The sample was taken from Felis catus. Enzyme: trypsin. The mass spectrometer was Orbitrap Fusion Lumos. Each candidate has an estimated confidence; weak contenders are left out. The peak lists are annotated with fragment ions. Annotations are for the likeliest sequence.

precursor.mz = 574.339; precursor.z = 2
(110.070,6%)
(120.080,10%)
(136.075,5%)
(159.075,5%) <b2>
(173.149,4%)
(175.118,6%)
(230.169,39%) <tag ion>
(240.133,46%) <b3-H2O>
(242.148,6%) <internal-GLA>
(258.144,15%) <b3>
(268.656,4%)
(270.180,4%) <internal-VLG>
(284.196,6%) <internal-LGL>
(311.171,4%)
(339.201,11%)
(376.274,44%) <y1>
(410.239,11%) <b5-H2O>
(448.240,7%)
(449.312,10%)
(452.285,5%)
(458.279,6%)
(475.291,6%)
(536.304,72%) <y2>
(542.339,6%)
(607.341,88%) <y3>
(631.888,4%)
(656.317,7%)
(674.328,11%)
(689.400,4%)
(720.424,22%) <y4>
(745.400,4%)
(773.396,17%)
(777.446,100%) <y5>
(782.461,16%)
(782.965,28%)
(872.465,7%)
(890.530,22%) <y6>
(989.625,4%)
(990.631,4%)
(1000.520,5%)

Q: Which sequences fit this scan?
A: ASVLGLAC[Carbamidomethyl]K[TMT6plex]
Confidence: very strong

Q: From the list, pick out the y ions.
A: y1, y2, y3, y4, y5 and y6.

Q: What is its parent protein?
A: Aminopeptidase (ENPEP, A0ABI7YXB6), residues 741 to 749.